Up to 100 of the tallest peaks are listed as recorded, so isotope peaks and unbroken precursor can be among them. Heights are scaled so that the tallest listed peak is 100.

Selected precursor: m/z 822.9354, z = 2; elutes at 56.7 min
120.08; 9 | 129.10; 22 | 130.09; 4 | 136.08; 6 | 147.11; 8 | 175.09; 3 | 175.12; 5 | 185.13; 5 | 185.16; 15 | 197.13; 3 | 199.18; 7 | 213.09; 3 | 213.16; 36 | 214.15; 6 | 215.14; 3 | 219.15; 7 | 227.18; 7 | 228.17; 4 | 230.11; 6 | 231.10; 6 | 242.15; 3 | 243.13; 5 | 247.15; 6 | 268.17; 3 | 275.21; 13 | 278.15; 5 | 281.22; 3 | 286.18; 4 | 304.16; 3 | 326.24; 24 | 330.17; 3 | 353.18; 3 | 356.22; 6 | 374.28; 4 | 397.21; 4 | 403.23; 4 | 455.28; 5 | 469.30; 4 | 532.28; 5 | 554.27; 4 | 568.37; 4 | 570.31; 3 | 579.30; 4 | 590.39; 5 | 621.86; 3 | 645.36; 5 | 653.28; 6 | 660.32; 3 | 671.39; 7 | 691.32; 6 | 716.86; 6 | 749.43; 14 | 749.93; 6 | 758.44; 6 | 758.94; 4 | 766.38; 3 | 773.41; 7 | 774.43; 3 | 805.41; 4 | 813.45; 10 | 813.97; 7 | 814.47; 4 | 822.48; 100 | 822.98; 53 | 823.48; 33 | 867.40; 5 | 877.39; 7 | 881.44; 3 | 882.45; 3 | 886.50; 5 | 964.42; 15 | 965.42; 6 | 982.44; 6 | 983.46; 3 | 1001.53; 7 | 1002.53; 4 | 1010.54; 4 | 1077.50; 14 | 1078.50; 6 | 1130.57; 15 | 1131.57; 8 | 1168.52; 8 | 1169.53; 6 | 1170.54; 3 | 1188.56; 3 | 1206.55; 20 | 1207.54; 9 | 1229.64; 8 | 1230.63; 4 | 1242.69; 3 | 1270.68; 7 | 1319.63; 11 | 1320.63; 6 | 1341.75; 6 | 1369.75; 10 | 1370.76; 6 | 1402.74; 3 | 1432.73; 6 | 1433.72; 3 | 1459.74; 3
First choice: VLLIELSGEHFEMK
How sure: very strong
Other candidates: -
Modified residues: none
Calculated monoisotopic mass: 1643.8593 Da
Mass error: -1.8 ppm
Matched intensity: 31%
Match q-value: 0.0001
Protein: Phosphotransferase (PSYICH_LOCUS10601, A0A9P0GGU0)
Location: 91-104
Residues the ladder does not order: V1-L2, G8-E9, F11-E12
Assignments:
* 147.11 = y1 +K
* 278.15 = y2 +M
* 554.27 = y4 +FE
* 691.32 = y5 +H
* 877.39 = y7 +GE
* 964.42 = y8 +S
* 1077.50 = y9 +L
* 1206.55 = y10 +E
* 1319.63 = y11 +I
* 660.32 = y11++
* 1432.73 = y12 +L
* 716.86 = y12++
* 213.16 = b2 +VL
* 326.24 = b3 +L
* 568.37 = b5 +IE
* 129.10 = y1-H2O
* 130.09 = y1-NH3
* 185.16 = a2
* 356.22 = int(LIE)
* 469.30 = int(LLIE)
* 120.08 = imm. F
* 965.42 = y8 isotope
* 1078.50 = y9 isotope
* 1207.54 = y10 isotope
* 1320.63 = y11 isotope

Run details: organism=Psylliodes chrysocephalus. Sample conditions: material: whole body, adult females (pool of 4). Protease: trypsin. Instrument: Q Exactive (fragmentation by HCD).